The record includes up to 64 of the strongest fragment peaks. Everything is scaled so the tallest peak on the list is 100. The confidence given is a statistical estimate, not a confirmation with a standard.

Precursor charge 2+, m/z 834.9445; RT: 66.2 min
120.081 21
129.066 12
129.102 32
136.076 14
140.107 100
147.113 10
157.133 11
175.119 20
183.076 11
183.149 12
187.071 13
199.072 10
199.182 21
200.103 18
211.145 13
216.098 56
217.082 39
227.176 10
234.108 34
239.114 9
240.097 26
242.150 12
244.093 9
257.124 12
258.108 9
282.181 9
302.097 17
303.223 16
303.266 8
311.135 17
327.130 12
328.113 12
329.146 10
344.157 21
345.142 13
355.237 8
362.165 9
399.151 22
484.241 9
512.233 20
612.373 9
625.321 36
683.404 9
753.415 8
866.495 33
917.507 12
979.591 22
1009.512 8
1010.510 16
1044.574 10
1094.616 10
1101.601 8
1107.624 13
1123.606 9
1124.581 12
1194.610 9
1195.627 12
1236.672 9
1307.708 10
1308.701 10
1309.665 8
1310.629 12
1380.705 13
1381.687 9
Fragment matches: 187.071 [b2]; 216.098 [y2-H2O]; 217.082 [y2-NH3]; 234.108 [y2]; 302.097 [b3]; 311.135 [QEA-H2O internal]; 328.113 [DDP internal]; 329.146 [QEA internal]; 344.157 [y3-H2O]; 345.142 [y3-NH3]; 362.165 [y3]; 399.151 [b4]; 484.241 [a5]; 512.233 [b5]; 625.321 [b6]; 753.415 [b7]; 866.495 [b8]; 979.591 [b9]; 1044.574 [y9]; 1107.624 [b10]; 1236.672 [b11]; 1307.708 [b12]; 1308.701 [b12 iso1]
Suggested sequence: ADDPLLKLLQEAQQS (prob. 0.99)
Modifications: none | Chemical formula: C72H121N19O26 | Calculated monoisotopic mass: 1667.8730 Da | Precursor mass error: +0.9 ppm | Cleavages seen: 12 of 14

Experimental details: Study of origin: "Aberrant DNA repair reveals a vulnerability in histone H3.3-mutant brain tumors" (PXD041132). In terms of species, the sample is from Homo sapiens. Sample details: strain: U2OS; material: cells (histone gel bands from total extract). The peptides result from digestion with trypsin. Instrument: Q Exactive HF; fragmentation: HCD.